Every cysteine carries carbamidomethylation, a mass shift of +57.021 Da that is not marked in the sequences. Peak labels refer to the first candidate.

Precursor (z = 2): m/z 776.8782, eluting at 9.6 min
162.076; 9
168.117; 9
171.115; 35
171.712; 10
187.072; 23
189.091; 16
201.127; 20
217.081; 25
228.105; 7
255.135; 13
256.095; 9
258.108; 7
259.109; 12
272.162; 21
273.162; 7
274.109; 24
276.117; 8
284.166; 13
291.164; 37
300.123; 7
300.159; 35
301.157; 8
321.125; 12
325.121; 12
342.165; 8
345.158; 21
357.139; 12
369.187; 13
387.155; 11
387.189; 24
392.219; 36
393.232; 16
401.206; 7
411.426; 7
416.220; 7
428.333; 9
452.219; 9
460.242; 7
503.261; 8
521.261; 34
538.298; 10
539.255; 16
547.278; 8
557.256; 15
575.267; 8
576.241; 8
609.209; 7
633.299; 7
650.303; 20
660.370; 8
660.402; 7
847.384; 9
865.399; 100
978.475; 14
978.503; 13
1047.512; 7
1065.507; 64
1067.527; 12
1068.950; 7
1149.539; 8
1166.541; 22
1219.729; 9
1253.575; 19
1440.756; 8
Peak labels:
  865.399 y8
  1065.507 y10
  291.164 y3
  392.219 y4
  300.159 b3
  171.115 b2
  521.261 y5
  217.081 ES internal
  387.189 b4
  187.072 GE internal
  1166.541 y11
  272.162 a3
  650.303 y6
  1253.575 y12
  557.256 b6-H2O
  978.475 y9
  387.155 QEE internal
  847.384 y8-H2O
  547.278 a6
  575.267 b6
  1149.539 y11-NH3
  258.108 QE internal
  1047.512 y10-H2O
Possible identities:
#1 LGESTSISQEETSGK, probability 99%
Chemical formula: C62H105N17O29 | Calculated mass: 1551.7264 Da | Precursor error: +9.9 ppm | Bond coverage: 10 of 14 | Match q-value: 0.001 | Order not shown by the fragments: L1-G2, S8-Q9, S13-K15

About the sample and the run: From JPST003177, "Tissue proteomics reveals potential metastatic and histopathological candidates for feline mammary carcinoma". Protease: trypsin.